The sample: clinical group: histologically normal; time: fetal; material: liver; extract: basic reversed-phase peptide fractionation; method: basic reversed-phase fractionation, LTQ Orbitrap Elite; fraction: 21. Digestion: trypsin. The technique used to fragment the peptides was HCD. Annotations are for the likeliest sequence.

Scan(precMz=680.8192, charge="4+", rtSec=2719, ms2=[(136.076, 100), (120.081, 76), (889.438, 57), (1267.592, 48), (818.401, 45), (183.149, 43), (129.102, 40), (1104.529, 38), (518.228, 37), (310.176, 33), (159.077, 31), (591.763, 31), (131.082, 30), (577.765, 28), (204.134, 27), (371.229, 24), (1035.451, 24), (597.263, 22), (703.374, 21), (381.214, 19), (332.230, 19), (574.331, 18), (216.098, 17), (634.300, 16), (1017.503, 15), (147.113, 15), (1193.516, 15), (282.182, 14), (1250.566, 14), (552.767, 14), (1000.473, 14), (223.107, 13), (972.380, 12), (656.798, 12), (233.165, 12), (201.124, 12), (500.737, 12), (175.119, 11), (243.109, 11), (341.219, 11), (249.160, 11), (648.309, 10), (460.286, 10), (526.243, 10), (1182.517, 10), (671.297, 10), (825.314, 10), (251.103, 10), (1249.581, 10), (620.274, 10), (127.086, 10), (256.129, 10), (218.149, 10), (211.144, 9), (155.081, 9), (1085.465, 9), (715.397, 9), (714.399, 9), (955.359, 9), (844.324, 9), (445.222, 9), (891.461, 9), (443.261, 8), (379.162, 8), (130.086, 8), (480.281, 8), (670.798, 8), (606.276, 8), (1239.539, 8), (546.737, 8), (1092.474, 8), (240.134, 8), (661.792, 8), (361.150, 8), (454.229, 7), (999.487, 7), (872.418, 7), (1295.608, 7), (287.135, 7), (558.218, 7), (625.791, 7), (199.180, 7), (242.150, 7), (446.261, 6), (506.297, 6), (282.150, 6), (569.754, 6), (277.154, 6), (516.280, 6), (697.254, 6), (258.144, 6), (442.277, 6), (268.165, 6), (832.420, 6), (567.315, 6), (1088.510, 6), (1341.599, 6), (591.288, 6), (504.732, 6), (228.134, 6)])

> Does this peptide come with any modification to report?
None.

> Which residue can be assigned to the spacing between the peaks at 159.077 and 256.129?
Gap 97.052: proline (P), residue mass 97.053.

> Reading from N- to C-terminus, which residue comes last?
The residue is lysine (K).

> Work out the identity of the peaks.
120.081,imm. F
127.086,internal-GP-CO
129.102,y1-H2O
130.086,y1-NH3
131.082,a2
136.076,imm. Y
147.113,y1
155.081,internal-GP
159.077,b2
183.149,internal-PI-CO
204.134,y2
211.144,internal-PI
216.098,internal-SQ
223.107,internal-YS-CO
228.134,a3
242.150,internal-IQ
243.109,internal-NQ
249.160,internal-IY-CO
251.103,internal-YS
256.129,b3
268.165,internal-GPI
277.154,internal-IY
287.135,internal-SQA
332.230,y3
361.150,internal-YSQ-H2O
379.162,internal-YSQ
442.277,y4-H2O
443.261,y4-NH3
445.222,y8(2+)
454.229,internal-PIQD
460.286,y4
500.737,y9-NH3(2+)
552.767,y10(2+)
574.331,y5
591.288,internal-PIQDH
597.263,b12(2+)
625.791,y11-NH3(2+)
634.300,y11(2+)
661.792,b13-H2O(2+)
670.798,b13(2+)
671.297,b13(2+) iso1
703.374,y6
818.401,y7
872.418,y8-NH3
889.438,y8
999.487,y9-H2O
1000.473,y9-NH3
1017.503,y9
1104.529,y10
1193.516,b12
1249.581,y11-H2O
1250.566,y11-NH3
1267.592,y11

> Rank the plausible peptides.
TGPIQDHTGDGNFIYSQADENQKGK, probability 0.99

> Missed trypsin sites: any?
The enzyme failed to cut after K23, giving a count of 1.

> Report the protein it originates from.
Neuropilin-1 (NRP1, O14786), residues 680 to 704.